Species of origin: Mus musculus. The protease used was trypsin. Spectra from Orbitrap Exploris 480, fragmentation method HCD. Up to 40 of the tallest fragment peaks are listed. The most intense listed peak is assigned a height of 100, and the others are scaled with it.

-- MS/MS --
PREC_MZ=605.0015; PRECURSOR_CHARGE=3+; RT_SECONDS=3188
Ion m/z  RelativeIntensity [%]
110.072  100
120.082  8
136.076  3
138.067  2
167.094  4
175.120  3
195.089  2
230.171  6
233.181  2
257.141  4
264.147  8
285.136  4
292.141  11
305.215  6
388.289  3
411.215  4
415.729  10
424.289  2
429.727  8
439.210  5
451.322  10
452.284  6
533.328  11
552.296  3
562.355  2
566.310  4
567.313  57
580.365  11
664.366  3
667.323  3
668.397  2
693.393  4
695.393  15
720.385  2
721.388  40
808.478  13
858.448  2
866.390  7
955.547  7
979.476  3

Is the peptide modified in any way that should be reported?
Yes, this peptide carries a TMTpro tag on the N-terminus and a TMTpro tag on K10.

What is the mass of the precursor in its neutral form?
Result 1811.983 Da; calc: (m/z − 1.00728) × 3.

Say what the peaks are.
y1 +K(+304.21): 451.32
y2 +E: 580.37
y3 +D: 695.39
y4 +L: 808.48
y5 +F: 955.55
b1 +(+304.21)-F: 452.28
b2 +D: 567.31
b3 +P: 664.37
b4 +G: 721.39
b5 +H: 858.45
b5++: 429.73
y2-H2O: 562.36
y7-H2O++: 566.31
a1: 424.29
a4: 693.39
int(GH-CO): 167.09
int(GH): 195.09
int(HF-CO): 257.14
int(HF): 285.14
int(PGH): 292.14
int(PGHF): 439.21
int(PGHFL): 552.30
int(PGHFLD): 667.32
immonium H: 110.07
immonium F: 120.08
intact tag: 305.22

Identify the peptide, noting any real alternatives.
1. (+304.21)-FDPGHFLDEK(+304.21) 0.99